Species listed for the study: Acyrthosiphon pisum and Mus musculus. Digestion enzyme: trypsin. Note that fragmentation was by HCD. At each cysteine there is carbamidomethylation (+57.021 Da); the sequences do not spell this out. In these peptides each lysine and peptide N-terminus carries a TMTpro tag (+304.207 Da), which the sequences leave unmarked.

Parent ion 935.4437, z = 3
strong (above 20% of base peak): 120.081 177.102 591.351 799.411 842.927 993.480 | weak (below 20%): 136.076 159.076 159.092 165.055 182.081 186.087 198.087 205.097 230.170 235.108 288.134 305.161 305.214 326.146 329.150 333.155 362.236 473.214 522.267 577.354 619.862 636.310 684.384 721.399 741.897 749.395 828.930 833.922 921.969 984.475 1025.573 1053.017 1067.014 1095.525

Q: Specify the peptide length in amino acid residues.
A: 20 residues in total.

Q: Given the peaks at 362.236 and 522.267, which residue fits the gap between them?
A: The gap amounts to 160.031; the matching residue is cysteine (C) with carbamidomethylation at residue mass 160.031.

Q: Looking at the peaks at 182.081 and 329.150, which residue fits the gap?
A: They sit 147.069 apart, and that matches phenylalanine (F) (residue mass 147.068).

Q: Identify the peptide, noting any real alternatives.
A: GCNIKGEDDSWDFGTGAGFY
Estimated probability: 0.99

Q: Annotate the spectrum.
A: 182.081 y1; 329.150 y2; 362.236 b1; 522.267 b2; 636.310 b3; 749.395 b4; 591.351 b5^2+; 619.862 b6^2+; 684.384 b7^2+; 741.897 b8^2+; 799.411 b9^2+; 842.927 b10^2+; 993.480 b12^2+; 1067.014 b13^2+; 1095.525 b14^2+; 833.922 b10-18^2+; 984.475 b12-18^2+; 721.399 a4; 159.076 internal GT; 177.102 internal FG-28; 186.087 internal GAG; 205.097 internal FG; 333.155 internal GAGF; 120.081 Imm-F; 136.076 Imm-Y; 159.092 Imm-W; 305.214 cleaved tag

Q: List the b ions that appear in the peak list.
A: b1, b2, b3, b4, b5, b6, b7, b8, b9, b10, b12, b13 and b14.